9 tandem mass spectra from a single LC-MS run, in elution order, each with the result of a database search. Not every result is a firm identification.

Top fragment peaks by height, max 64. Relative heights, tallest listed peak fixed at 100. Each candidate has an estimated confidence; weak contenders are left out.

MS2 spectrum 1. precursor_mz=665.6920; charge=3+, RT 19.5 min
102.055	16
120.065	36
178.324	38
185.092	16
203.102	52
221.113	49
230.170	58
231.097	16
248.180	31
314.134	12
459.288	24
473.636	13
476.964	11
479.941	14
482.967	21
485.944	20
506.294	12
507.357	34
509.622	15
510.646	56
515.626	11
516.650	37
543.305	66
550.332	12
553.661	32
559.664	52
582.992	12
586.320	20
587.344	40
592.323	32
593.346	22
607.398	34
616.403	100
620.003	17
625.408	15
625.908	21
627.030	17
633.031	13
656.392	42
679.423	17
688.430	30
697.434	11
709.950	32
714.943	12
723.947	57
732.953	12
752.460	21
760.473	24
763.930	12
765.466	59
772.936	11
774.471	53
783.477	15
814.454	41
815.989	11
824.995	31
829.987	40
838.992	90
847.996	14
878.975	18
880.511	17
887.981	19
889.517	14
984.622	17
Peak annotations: 120.065 -> y1+ +T, 221.113 -> y2+ +T, 772.936 -> b8++, 887.981 -> b10++ +TE, 102.055 -> y1-H2O+, 203.102 -> y2-H2O+, 507.357 -> b3-H3PO4++, 688.430 -> b7-H3PO4++, 723.947 -> b8-H3PO4++, 763.930 -> b8-H2O++, 774.471 -> b9-H3PO4++, 814.454 -> b9-H2O++, 838.992 -> b10-H3PO4++, 878.975 -> b10-H2O++, 889.517 -> b11-H3PO4++, 633.031 -> p-H3PO4+++, 230.170 -> whole tag
Potential peptides:
* (+229.16)-K(+229.16)K(+229.16)S(+79.97)TSSSATETT - 60%
* (+229.16)-K(+229.16)K(+229.16)STSSS(+79.97)ATETT - 15%
* (+229.16)-K(+229.16)K(+229.16)STSS(+79.97)SATETT - 10%
* (+229.16)-K(+229.16)K(+229.16)STS(+79.97)SSATETT - 10%

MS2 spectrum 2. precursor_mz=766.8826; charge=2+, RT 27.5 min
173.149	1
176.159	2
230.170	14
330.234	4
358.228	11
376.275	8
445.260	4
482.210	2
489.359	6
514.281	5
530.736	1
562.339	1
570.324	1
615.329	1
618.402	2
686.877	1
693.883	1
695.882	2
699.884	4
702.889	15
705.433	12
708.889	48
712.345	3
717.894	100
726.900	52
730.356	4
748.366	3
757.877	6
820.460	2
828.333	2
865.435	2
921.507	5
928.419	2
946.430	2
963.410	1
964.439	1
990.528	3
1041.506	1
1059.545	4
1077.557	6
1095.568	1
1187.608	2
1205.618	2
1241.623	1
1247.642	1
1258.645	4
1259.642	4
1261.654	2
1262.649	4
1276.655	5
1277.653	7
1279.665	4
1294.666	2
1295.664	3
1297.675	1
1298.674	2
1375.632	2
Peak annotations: 376.275 -> y1+ +K(+229.16), 489.359 -> y2+ +L, 618.402 -> y3+ +E, 705.433 -> y4+ +S, 820.460 -> y5+ +D, 921.507 -> y6+ +T, 358.228 -> b1+ +(+229.16)-Q, 445.260 -> b2+ +S, 828.333 -> b5+ +S(+79.97)TD, 990.528 -> y7-H3PO4+, 1077.557 -> y8-H3PO4+, 514.281 -> b3-H3PO4+, 615.329 -> b4-H3PO4+, 730.356 -> b5-H3PO4+, 946.430 -> b7-H3PO4+, 330.234 -> a1+, 717.894 -> p-H3PO4++, 757.877 -> p-H2O++, 230.170 -> whole tag
Potential peptides:
* (+229.16)-QSS(+79.97)TDSELK(+229.16) - 98%

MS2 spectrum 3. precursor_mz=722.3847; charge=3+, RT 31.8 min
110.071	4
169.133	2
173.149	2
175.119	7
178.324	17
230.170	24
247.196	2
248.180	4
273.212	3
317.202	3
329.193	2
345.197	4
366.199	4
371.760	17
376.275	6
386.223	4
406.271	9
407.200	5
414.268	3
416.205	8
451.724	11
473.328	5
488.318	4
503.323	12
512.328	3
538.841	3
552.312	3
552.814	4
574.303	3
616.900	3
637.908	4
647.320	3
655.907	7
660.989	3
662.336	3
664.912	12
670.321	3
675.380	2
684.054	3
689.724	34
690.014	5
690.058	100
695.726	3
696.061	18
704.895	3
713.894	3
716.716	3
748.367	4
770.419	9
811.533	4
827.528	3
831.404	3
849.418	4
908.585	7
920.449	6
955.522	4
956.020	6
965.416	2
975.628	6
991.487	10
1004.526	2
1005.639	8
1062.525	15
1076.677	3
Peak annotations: 175.119 -> y1+ +R, 371.760 -> y4++ +PLK(+229.16), 552.312 -> y7++ +PPS(+79.97), 345.197 -> b1+ +(+229.16)-D, 647.320 -> b4+ +TNS, 748.367 -> b5+ +T, 849.418 -> b6+ +T, 920.449 -> b7+ +A, 991.487 -> b8+ +A, 1062.525 -> b9+ +A, 811.533 -> y5-H3PO4+, 406.271 -> y5-H3PO4++, 908.585 -> y6-H3PO4+, 1005.639 -> y7-H3PO4+, 503.323 -> y7-H3PO4++, 1076.677 -> y8-H3PO4+, 538.841 -> y8-H3PO4++, 831.404 -> b6-H2O+, 317.202 -> a1+, 689.724 -> p-H3PO4+++, 230.170 -> whole tag, 552.814 -> y7++ M+1
Potential peptides:
* (+229.16)-DTNSTTAAAPPS(+79.97)PLK(+229.16)R - 99%

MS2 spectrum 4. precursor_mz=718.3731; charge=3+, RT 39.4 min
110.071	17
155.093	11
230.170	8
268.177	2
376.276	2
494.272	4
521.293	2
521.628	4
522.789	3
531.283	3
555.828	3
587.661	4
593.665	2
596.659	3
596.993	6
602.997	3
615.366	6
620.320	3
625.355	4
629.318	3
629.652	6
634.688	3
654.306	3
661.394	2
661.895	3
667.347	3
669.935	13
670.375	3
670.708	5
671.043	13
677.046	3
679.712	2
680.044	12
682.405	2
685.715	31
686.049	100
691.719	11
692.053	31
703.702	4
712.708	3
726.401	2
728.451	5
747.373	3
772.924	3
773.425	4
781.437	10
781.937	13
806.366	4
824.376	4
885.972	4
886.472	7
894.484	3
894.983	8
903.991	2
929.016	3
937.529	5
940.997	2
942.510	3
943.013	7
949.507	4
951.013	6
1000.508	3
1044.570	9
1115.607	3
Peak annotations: 1044.570 -> y10+, 522.789 -> y10++, 1115.607 -> y11+ +A, 654.306 -> b4+, 824.376 -> b6-H2O+, 940.997 -> b18-H3PO4++, 685.715 -> p-H3PO4+++, 712.708 -> p-NH3+++, 110.071 -> imm H, 230.170 -> whole tag
Potential peptides:
* (+229.16)-S(+79.97)SGLSTPVAPSAGHLAHVR - 30%
* (+229.16)-SS(+79.97)GLSTPVAPSAGHLAHVR - 20%
* (+229.16)-SSGLST(+79.97)PVAPSAGHLAHVR - 5%
* something else - 45%

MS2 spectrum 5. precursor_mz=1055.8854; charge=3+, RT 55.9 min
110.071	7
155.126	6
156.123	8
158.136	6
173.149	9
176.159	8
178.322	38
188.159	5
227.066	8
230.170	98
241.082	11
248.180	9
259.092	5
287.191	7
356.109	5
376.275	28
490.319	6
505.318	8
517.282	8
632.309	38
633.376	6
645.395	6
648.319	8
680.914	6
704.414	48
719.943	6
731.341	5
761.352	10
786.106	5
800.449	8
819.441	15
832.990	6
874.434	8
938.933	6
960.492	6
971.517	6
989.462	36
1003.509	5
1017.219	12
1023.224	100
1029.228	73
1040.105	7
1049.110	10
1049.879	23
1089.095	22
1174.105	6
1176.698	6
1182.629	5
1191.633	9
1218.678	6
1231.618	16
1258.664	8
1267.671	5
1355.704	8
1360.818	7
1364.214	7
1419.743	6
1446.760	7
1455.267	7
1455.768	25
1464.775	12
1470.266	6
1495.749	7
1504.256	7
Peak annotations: 376.275 -> y1+ +K(+229.16), 505.318 -> y2+ +E, 633.376 -> y3+ +Q, 704.414 -> y4+ +A, 819.441 -> y5+ +D, 1176.698 -> y6+ +K(+229.16), 645.395 -> y7++ +L, 1360.818 -> y8+ +A, 680.914 -> y8++, 1089.095 -> y12++, 1267.671 -> y15++ +ELD, 960.492 -> y18+++ +TED, 287.191 -> b1+ +(+229.16)-G, 517.282 -> b3+ +TE, 632.309 -> b4+ +D, 761.352 -> b5+ +E, 874.434 -> b6+ +L, 989.462 -> b7+ +D, 938.933 -> b12++, 1174.105 -> b14++ +LK(+229.16), 1231.618 -> b15++ +D, 1040.105 -> y12-H3PO4++, 1218.678 -> y15-H3PO4++, 1258.664 -> y15-H2O++, 1182.629 -> b15-H3PO4++, 1023.224 -> p-H3PO4+++, 1049.879 -> p-H2O+++, 230.170 -> whole tag
Potential peptides:
* (+229.16)-GTEDELDK(+229.16)YS(+79.97)EALK(+229.16)DAQEK(+229.16) - 90%
* (+229.16)-GTEDELDK(+229.16)Y(+79.97)SEALK(+229.16)DAQEK(+229.16) - 5%

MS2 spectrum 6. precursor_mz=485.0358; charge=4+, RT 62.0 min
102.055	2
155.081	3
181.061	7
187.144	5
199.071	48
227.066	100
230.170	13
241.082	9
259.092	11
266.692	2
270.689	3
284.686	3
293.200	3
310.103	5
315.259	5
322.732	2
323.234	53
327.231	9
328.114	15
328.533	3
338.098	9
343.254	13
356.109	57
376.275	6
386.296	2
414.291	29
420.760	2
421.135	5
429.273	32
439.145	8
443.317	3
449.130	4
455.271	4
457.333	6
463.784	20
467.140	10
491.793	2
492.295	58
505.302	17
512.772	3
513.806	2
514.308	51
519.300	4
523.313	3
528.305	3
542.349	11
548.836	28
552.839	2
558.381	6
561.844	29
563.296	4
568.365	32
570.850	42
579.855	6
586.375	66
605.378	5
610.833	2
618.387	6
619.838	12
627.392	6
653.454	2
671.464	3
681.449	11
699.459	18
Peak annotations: 376.275 -> y1+ +K(+229.16), 266.692 -> y2++ +R, 323.234 -> y3++ +L, 429.273 -> y5++ +PD, 512.772 -> y6++ +S(+79.97), 563.296 -> y7++ +T, 619.838 -> y8++ +L, 343.254 -> b1+ +(+229.16)-I, 414.291 -> b2+ +A, 586.375 -> b4+ +AT, 699.459 -> b5+ +I, 420.760 -> y5-NH3++, 463.784 -> y6-H3PO4++, 514.308 -> y7-H3PO4++, 570.850 -> y8-H3PO4++, 610.833 -> y8-H2O++, 627.392 -> y9-H3PO4++, 568.365 -> b4-H2O+, 681.449 -> b5-H2O+, 315.259 -> a1+, 386.296 -> a2+, 457.333 -> a3+, 558.381 -> a4+, 671.464 -> a5+, 230.170 -> whole tag
Potential peptides:
* (+229.16)-IAATILTS(+79.97)PDLRK(+229.16) - 99%

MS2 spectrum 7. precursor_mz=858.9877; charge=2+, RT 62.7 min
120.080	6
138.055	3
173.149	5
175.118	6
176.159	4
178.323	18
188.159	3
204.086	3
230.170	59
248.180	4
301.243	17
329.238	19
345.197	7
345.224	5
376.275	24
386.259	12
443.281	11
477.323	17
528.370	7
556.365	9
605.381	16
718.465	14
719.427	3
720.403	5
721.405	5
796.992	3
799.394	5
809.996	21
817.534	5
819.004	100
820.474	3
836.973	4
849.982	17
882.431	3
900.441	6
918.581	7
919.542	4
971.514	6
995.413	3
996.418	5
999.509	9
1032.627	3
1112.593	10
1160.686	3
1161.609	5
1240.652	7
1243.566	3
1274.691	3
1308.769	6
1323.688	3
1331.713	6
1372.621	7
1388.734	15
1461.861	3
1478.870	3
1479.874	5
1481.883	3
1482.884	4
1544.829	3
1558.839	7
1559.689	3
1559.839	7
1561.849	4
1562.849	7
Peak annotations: 376.275 -> y1+ +K(+229.16), 477.323 -> y2+ +T, 605.381 -> y3+ +Q, 718.465 -> y4+ +L, 817.534 -> y5+ +V, 918.581 -> y6+ +T, 1161.609 -> y7+ +Y(+79.97), 1274.691 -> y8+ +I, 1331.713 -> y9+ +G, 1388.734 -> y10+ +G, 329.238 -> b1+ +(+229.16)-V, 386.259 -> b2+ +G, 443.281 -> b3+ +G, 556.365 -> b4+ +I, 799.394 -> b5+ +Y(+79.97), 900.441 -> b6+ +T, 999.509 -> b7+ +V, 1112.593 -> b8+ +L, 1240.652 -> b9+ +Q, 882.431 -> b6-H2O+, 1323.688 -> b10-H2O+, 301.243 -> a1+, 528.370 -> a4+, 971.514 -> a7+, 809.996 -> p-H3PO4++, 849.982 -> p-H2O++, 230.170 -> whole tag
Potential peptides:
* (+229.16)-VGGIY(+79.97)TVLQTK(+229.16) - 99%

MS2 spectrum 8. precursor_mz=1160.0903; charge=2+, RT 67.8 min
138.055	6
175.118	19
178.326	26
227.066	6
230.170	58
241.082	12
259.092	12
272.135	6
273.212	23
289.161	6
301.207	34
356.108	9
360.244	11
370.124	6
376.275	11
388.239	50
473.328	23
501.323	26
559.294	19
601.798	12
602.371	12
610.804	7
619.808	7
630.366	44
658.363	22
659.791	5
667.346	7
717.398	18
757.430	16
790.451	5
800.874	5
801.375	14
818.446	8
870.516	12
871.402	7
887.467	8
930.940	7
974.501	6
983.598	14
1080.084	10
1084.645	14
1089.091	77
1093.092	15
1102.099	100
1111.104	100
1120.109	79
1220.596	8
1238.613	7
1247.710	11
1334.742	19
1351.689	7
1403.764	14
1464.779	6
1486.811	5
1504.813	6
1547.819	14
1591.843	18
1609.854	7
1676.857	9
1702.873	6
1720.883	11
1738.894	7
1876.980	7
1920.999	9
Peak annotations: 175.118 -> y1+ +R, 289.161 -> y2+ +N, 559.294 -> y5+ +GNV, 658.363 -> y6+ +V, 757.430 -> y7+ +V, 870.516 -> y8+ +L, 983.598 -> y9+ +L, 1084.645 -> y10+ +T, 1247.710 -> y11+ +Y, 1334.742 -> y12+ +S, 301.207 -> b1+ +(+229.16)-A, 388.239 -> b2+ +S, 501.323 -> b3+ +I, 630.366 -> b4+ +E, 717.398 -> b5+ +S, 818.446 -> b6+ +T, 272.135 -> y2-NH3+, 1403.764 -> y13-H3PO4+, 1504.813 -> y14-H3PO4+, 1591.843 -> y15-H3PO4+, 1720.883 -> y16-H3PO4+, 1920.999 -> y18-H3PO4+, 887.467 -> b7-H3PO4+, 974.501 -> b8-H3PO4+, 1238.613 -> b10-H3PO4+, 1351.689 -> b11-H3PO4+, 1464.779 -> b12-H3PO4+, 273.212 -> a1+, 360.244 -> a2+, 473.328 -> a3+, 602.371 -> a4+, 790.451 -> a6+, 1111.104 -> p-H3PO4++, 230.170 -> whole tag
Potential peptides:
* (+229.16)-ASIESTS(+79.97)SYTLLVVGNVNR - 95%

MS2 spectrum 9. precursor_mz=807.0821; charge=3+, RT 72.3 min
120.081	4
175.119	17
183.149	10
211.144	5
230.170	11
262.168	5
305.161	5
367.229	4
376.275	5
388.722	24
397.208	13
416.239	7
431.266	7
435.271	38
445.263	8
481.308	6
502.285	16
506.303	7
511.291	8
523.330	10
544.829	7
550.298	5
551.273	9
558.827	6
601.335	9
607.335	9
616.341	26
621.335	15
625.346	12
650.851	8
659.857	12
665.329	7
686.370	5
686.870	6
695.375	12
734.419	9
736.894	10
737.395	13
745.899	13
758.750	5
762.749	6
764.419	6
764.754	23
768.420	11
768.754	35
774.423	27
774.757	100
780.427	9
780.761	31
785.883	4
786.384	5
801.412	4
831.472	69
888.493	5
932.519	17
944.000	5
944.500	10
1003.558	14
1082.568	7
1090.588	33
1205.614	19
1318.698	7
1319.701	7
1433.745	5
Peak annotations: 175.119 -> y1+ +R, 435.271 -> y3+ +LF, 550.298 -> y4+ +D, 621.335 -> y5+ +A, 734.419 -> y6+ +I, 831.472 -> y7+ +P, 416.239 -> y7++, 932.519 -> y8+ +T, 1003.558 -> y9+ +A, 502.285 -> y9++, 1090.588 -> y10+ +S, 1205.614 -> y11+ +D, 1318.698 -> y12+ +L, 659.857 -> y12++, 367.229 -> b1+ +(+229.16)-H, 523.330 -> b2+ +R, 262.168 -> b2++, 551.273 -> b7++, 665.329 -> b9++ +LD, 305.161 -> y2-NH3+, 650.851 -> y12-H2O++, 506.303 -> b2-NH3+, 388.722 -> b5-H3PO4++, 445.263 -> b6-H3PO4++, 558.827 -> b8-H3PO4++, 616.341 -> b9-H3PO4++, 695.375 -> b11-H3PO4++, 745.899 -> b12-H3PO4++, 785.883 -> b12-H2O++, 944.000 -> b16-H3PO4++, 774.423 -> p-H3PO4+++, 801.412 -> p-NH3+++, 183.149 -> internal PI-CO, 211.144 -> internal PI, 397.208 -> internal PIAD, 120.081 -> imm F, 230.170 -> whole tag, 786.384 -> b12-H2O++ M+1, 944.500 -> b16-H3PO4++ M+1, 1319.701 -> y12+ M+1
Potential peptides:
* (+229.16)-HRPSS(+79.97)LNLDSATPIADLFR - 70%
* (+229.16)-HRPS(+79.97)SLNLDSATPIADLFR - 30%

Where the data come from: Taxon: Mus musculus. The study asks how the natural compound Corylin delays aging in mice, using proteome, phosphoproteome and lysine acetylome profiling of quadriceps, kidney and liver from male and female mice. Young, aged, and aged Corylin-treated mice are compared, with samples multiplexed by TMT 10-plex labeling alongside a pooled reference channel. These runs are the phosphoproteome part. Sample details: strain: C57BL/6J; material: quadriceps muscle; extract: TiO2 phosphopeptide enrichment (acetyl-lysine flow-through); sex: female; mixed groups: young, aged, aged + Corylin, pooled reference. Enzyme used for proteolysis: trypsin. MS instrument: Orbitrap Fusion Lumos.